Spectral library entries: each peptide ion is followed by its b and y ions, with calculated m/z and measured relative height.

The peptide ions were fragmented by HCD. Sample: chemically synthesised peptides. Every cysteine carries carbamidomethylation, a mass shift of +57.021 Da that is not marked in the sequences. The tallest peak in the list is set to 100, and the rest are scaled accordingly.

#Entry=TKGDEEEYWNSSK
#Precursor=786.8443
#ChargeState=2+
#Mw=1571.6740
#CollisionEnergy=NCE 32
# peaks
147.113 <13%> y_1
230.150 <38%> b_2
234.145 <18%> y_2
287.171 <7%> b_3
321.177 <26%> y_3
402.198 <11%> b_4
435.220 <43%> y_4
531.241 <4%> b_5
621.299 <37%> y_5
660.284 <5%> b_6
736.320 <28%> y_12++
784.362 <33%> y_6
789.326 <6%> b_7
913.405 <20%> y_7
952.389 <11%> b_8
1042.448 <19%> y_8
1138.469 <6%> b_9
1171.490 <19%> y_9
1252.512 <4%> b_10
1286.517 <11%> y_10
1339.544 <4%> b_11
1343.539 <100%> y_11

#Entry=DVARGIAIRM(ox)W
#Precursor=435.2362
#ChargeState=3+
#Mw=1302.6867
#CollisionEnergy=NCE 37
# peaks
205.097 <26%> y_1
215.103 <40%> b_2
221.624 <2%> b_4++
250.135 <1%> b_5++
286.140 <2%> b_3
311.163 <1%> y_4++
352.133 <10%> y_2
442.241 <16%> b_4
476.788 <28%> b_9++
499.262 <64%> b_5
508.234 <64%> y_3
509.784 <8%> y_8++
545.303 <100%> y_9++
550.306 <4%> b_10++
594.837 <5%> y_10++
612.346 <41%> b_6
621.318 <46%> y_4
683.383 <31%> b_7
692.355 <48%> y_5
796.468 <3%> b_8
862.460 <7%> y_7

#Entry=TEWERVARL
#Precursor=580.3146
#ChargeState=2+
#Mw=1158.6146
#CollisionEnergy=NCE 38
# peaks
132.102 <13%> y_1
231.098 <100%> b_2
288.203 <12%> y_2
307.708 <53%> y_5++
359.240 <29%> y_3
372.230 <8%> y_6++
417.177 <16%> b_3
458.309 <49%> y_4
465.269 <96%> y_7++
514.767 <58%> b_8++
529.791 <14%> y_8++
546.219 <7%> b_4
702.321 <34%> b_5
743.452 <4%> y_6
801.389 <18%> b_6
872.426 <34%> b_7

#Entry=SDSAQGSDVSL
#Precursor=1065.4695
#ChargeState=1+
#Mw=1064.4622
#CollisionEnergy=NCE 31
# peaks
203.066 <18%> b_2
290.098 <65%> b_3
361.135 <40%> b_4
489.194 <77%> b_5
546.215 <58%> b_6
633.247 <18%> b_7
705.341 <29%> y_7
748.274 <100%> b_8
847.343 <30%> b_9

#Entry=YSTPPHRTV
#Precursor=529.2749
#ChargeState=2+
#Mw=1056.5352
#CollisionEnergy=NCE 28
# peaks
118.086 <1%> y_1
219.134 <1%> y_2
251.103 <7%> b_2
256.651 <3%> y_4++
305.177 <8%> y_5++
352.150 <1%> b_3
353.703 <100%> y_6++
375.235 <4%> y_3
404.227 <23%> y_7++
420.212 <1%> b_7++
447.743 <4%> y_8++
449.203 <1%> b_4
470.735 <2%> b_8++
512.294 <6%> y_4
546.256 <1%> b_5
609.347 <33%> y_5
683.315 <1%> b_6
706.399 <63%> y_6
807.447 <11%> y_7
839.416 <1%> b_7
894.479 <8%> y_8

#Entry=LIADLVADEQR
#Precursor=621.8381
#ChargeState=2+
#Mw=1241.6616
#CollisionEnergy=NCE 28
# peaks
175.119 <21%> y_1
227.175 <62%> b_2
298.213 <13%> b_3
303.178 <8%> y_2
413.239 <25%> b_4
547.247 <19%> y_4
565.296 <14%> y_10++
618.284 <61%> y_5
717.353 <52%> y_6
830.437 <19%> y_7
945.464 <33%> y_8
1016.501 <100%> y_9

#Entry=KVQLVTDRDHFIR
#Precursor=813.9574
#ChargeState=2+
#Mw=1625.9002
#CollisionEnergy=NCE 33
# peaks
175.119 <41%> y_1
228.171 <3%> b_2
288.203 <5%> y_2
356.229 <5%> b_3
422.233 <7%> y_6++
435.271 <5%> y_3
469.313 <4%> b_4
530.270 <1%> y_8++
568.382 <5%> b_5
572.330 <100%> y_4
579.804 <1%> y_9++
596.825 <4%> b_10++
636.346 <2%> y_10++
670.359 <10%> b_11++
687.357 <9%> y_5
700.376 <6%> y_11++
726.902 <5%> b_12++
749.910 <3%> y_12++
784.456 <19%> b_7
843.458 <19%> y_6
940.557 <2%> b_8
1055.584 <61%> b_9
1192.643 <3%> b_10
1339.712 <5%> b_11
1452.796 <9%> b_12

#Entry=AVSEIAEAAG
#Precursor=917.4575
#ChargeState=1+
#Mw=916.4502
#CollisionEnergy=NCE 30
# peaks
147.076 <4%> y_2
171.113 <26%> b_2
218.114 <7%> y_3
258.145 <18%> b_3
347.156 <3%> y_4
387.187 <100%> b_4
418.193 <4%> y_5
500.271 <41%> b_5
531.277 <2%> y_6
571.309 <32%> b_6
700.351 <24%> b_7
771.388 <15%> b_8
842.425 <3%> b_9

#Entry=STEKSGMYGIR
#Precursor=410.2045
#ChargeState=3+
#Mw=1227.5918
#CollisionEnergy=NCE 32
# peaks
144.605 <1%> y_2++
173.116 <1%> y_3++
175.119 <47%> y_1
189.087 <16%> b_2
254.648 <5%> y_4++
288.203 <10%> y_2
318.130 <1%> b_3
345.224 <100%> y_3
392.195 <1%> y_7++
446.225 <3%> b_4
456.242 <11%> y_8++
508.288 <79%> y_4
520.763 <2%> y_9++
571.287 <3%> y_10++
590.278 <10%> b_6
639.328 <8%> y_5
696.350 <22%> y_6
721.319 <4%> b_7
783.382 <66%> y_7
911.477 <7%> y_8

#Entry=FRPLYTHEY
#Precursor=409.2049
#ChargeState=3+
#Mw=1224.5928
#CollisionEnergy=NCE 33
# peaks
152.592 <2%> b_2++
182.081 <23%> y_1
304.177 <76%> b_2
311.124 <3%> y_2
356.650 <2%> y_5++
401.230 <18%> b_3
448.183 <51%> y_3
458.245 <5%> b_7++
514.314 <100%> b_4
539.769 <6%> y_8++
549.230 <45%> y_4
677.377 <6%> b_5
712.294 <18%> y_5
778.425 <7%> b_6

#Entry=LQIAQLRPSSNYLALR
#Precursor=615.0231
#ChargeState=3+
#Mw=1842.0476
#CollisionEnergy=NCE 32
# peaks
175.119 <4%> y_1
242.150 <28%> b_2
288.203 <1%> y_2
355.234 <3%> b_3
359.240 <2%> y_3
412.261 <1%> b_7++
426.271 <1%> b_4
472.324 <1%> y_4
510.777 <1%> y_9++
588.828 <4%> y_10++
635.388 <1%> y_5
645.370 <7%> y_11++
709.399 <12%> y_12++
744.918 <53%> y_13++
749.430 <1%> y_6
801.460 <100%> y_14++
823.515 <1%> b_7
836.462 <1%> y_7
865.489 <12%> y_15++
1020.547 <7%> y_9

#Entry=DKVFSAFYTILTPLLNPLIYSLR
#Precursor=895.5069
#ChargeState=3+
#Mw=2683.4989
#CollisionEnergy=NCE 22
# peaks
175.119 <7%> y_1
431.263 <21%> y_7++
488.285 <6%> y_8++
538.298 <15%> y_4
586.803 <11%> b_10++
643.345 <16%> b_11++
648.335 <12%> b_6
649.895 <100%> y_11++
693.869 <39%> b_12++
700.419 <22%> y_12++
742.395 <14%> b_13++
764.466 <7%> y_6
798.937 <13%> b_14++
855.479 <15%> b_15++
861.519 <58%> y_7
912.501 <9%> b_16++
975.562 <54%> y_8
1059.515 <13%> b_9
1088.646 <10%> y_9
1172.599 <22%> b_10
1285.683 <20%> b_11
1298.783 <98%> y_11
1386.730 <40%> b_12
1399.831 <29%> y_12

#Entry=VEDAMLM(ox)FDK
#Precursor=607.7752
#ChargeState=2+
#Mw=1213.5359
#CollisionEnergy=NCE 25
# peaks
147.113 <4%> y_1
229.118 <63%> b_2
262.140 <3%> y_2
335.167 <1%> y_5++
344.145 <20%> b_3
400.688 <2%> y_6++
409.208 <8%> y_3
415.182 <10%> b_4
436.206 <1%> y_7++
493.720 <1%> y_8++
546.223 <4%> b_5
556.244 <15%> y_4
558.241 <3%> y_9++
659.307 <2%> b_6
669.328 <26%> y_5
800.368 <23%> y_6
806.342 <1%> b_7
871.405 <19%> y_7
953.411 <20%> b_8
986.432 <100%> y_8
1068.438 <1%> b_9
1115.475 <21%> y_9